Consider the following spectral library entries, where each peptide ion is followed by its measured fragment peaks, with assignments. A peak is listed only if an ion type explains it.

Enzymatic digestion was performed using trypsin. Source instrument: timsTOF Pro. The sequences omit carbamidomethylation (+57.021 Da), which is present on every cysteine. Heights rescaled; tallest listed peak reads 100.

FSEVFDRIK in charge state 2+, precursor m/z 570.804
346.140, 15% <b3-H2O>
364.151, 9% <b3>
497.757, 5% <b8^2>
513.312, 15% <y4-H2O>
678.388, 76% <y5>
725.314, 14% <b6>
777.455, 96% <y6>
888.482, 26% <y7-H2O>
906.497, 91% <y7>
993.531, 100% <y8>
Posterior probability: 99%

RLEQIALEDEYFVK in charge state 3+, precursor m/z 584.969
320.695, 8% <b5^2>
399.232, 14% <b3>
408.139, 9% <internal DEY>
499.293, 9% <a4>
527.293, 70% <b4>
556.307, 25% <y4>
605.306, 9% <y10-NH3^2>
612.379, 40% <a5>
623.344, 23% <b5-NH3>
640.374, 100% <b5>
685.356, 46% <y5>
711.409, 85% <b6>
798.903, 14% <y13^2>
800.378, 54% <y6>
807.467, 10% <b7-NH3>
824.497, 67% <b7>
911.399, 30% <y7-H2O>
929.427, 36% <y7>
1042.499, 62% <y8>
1095.531, 14% <y9-H2O>
1113.533, 21% <y9>
Posterior probability: 99%

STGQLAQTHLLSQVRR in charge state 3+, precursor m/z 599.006
374.162, 8% <b4>
536.303, 4% <y14^3>
555.328, 11% <y9^2>
593.335, 8% <precursor-NH3^3>
628.340, 4% <y5-NH3>
646.362, 5% <y11-NH3^2>
702.408, 3% <y12-H2O^2>
741.441, 4% <y6-NH3>
845.977, 6% <y15-NH3^2>
1008.596, 19% <y8>
1150.600, 3% <b11>
1219.722, 8% <y10-H2O>
1237.706, 16% <y10>
1308.734, 100% <y11>
1421.830, 98% <y12>
1532.842, 26% <y13-NH3>
1549.890, 26% <y13>
1589.875, 25% <y14-NH3>
1606.913, 85% <y14>
Posterior probability: 99%